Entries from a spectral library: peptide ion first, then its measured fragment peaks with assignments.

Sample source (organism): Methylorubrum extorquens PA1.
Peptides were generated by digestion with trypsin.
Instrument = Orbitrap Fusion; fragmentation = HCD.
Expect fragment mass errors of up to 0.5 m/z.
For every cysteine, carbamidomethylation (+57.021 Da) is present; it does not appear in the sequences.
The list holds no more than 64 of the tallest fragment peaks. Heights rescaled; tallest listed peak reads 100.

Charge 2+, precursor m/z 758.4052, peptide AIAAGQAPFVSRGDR
175.14   100 y1
1341.78   96 b14
749.56   93 precursor-H2O^2
630.57   60
916.50   45
506.07   38
666.84   37 y13^2
740.76   37
487.52   35
185.10   34 b2
573.23   34 y5-NH3
768.74   32
538.46   31
512.16   31 b6
637.74   30
129.19   30
1003.95   30
810.71   30
1359.79   29
613.94   29 b13^2
448.24   27
467.29   26 y8^2
600.37   26
736.75   25
491.24   24
256.11   23 b3
1360.78   23
354.99   22
584.58   22
299.20   21 a4
1172.63   21 y11-NH3
988.91   21
730.53   21
615.50   21
359.25   21
820.63   20
367.14   19
554.61   19
1016.62   19
705.65   19
445.12   18
169.27   18
459.21   18
722.36   18
737.55   18
508.65   17
827.16   17
667.91   17
548.18   17
272.13   16 y2-H2O
583.33   16 b7
516.71   16
727.66   16
903.50   16
657.65   16
728.77   16
808.04   15
642.26   15
595.19   15
1342.87   15 b14 iso1
612.33   15
761.06   15
635.40   15
574.98   15
Estimated confidence: 99%

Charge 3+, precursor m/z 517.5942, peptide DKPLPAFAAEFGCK
511.44   100
120.21   78 imm F
622.39   63 b6
711.34   56 y6
575.32   44
782.48   38 y7
846.54   34
640.29   30 y5
505.74   26
769.47   24 b7
364.12   24 y3
454.28   20 b4
113.11   20
161.14   15
731.50   15
483.18   14
712.30   14 y6 iso1
929.47   14 y8
307.16   12 y2
129.08   11 y1-H2O
389.31   10
605.45   10
840.56   10 b8
623.45   9 b6 iso1
385.01   9
226.06   9 b2-H2O
499.95   9
276.15   8 b5^2
143.12   8
641.42   8 y5 iso1
189.02   8
448.52   7
549.56   7
175.06   7
329.16   7
476.95   7
115.22   7
365.20   7 y3 iso1
272.18   7
630.33   7
847.55   6
420.33   6
559.27   6
183.19   6
169.09   6
160.05   6
674.48   6
460.04   6
339.02   6
147.11   6 y1
262.15   6
384.26   5
333.28   5
361.11   5
732.38   5
311.69   5
367.24   5
267.15   5
569.26   5
219.09   5
930.52   5 y8 iso1
689.45   5
783.42   5 y7 iso1
412.21   5
Estimated confidence: 99%

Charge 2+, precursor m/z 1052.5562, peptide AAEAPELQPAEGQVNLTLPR
1294.75   100 y12
272.09   43 b3 or y2
881.64   42 y16^2
468.20   28 y4-H2O
340.16   27
1295.75   23 y12 iso1
997.61   20 y9
810.42   19 b8
227.10   19
539.34   15
486.22   12 y4
1422.82   12 y13
713.52   12 y6
143.17   12 b2
682.39   10 b7
385.17   9 y3
343.07   9 b4
647.93   8 y12^2
298.04   7
440.26   7 b5
917.26   7 y17^2
1126.74   6 y10
872.83   6
711.93   6 y13^2
765.39   5
610.32   5
540.16   5
811.39   5 b8 iso1
998.72   5 y9 iso1
411.22   5
357.15   5
454.25   5
611.37   4
1197.81   4 y11
882.81   4
569.37   4 b6
703.12   4
469.26   4
793.40   4 b8-NH3
1762.01   4 y16
1035.41   4
201.15   4
244.07   4 a3
812.46   4
1423.81   4 y13 iso1
777.51   4
654.37   4 a7
780.39   3
873.83   3
759.86   3
1277.75   3 y12-NH3
450.32   3
664.10   3
565.25   3
315.31   3 a4
199.15   3
522.23   3
369.32   3
1276.60   3 y12-H2O
979.50   3 y9-H2O
451.09   3
637.40   3
273.22   3
409.08   3
Estimated confidence: 99%

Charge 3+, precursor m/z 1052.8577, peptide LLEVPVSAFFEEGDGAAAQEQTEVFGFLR
1047.04   100 precursor-H2O^3
1044.28   89
356.17   86 b3
639.29   77 y5
227.18   57 b2
1032.59   55
492.34   51 y4
738.54   44 y6 or b7
1049.32   43
427.26   41
958.77   37
717.83   36
1040.04   34
288.29   31 y2
998.05   29
1208.59   28 y10-NH3
968.52   27 y8
493.40   27
1005.24   25
1042.50   24
1009.33   24
1018.43   24
867.55   24 y7
710.59   23
199.08   23
640.48   23 y5 iso1
942.41   23
1001.45   22
917.33   22
1049.93   22
183.07   22
1225.79   22 y10
1012.79   21
1045.06   20
490.60   20
584.13   19
1096.72   19 y9
1033.19   19
520.89   19
338.24   19 b3-H2O
1567.72   19
175.10   19 y1
1079.73   18
969.60   18 y8 iso1
1045.96   18
435.15   18
898.59   18 y17^2
1031.23   17 b20^2
357.12   17 b3 iso1
200.25   17
391.04   16
175.97   16
1133.60   16
828.56   15
812.21   15
412.96   15
940.29   15
185.06   15
228.24   15
999.57   14
1026.63   14
1019.87   14
665.23   14
955.53   14
Estimated confidence: 99%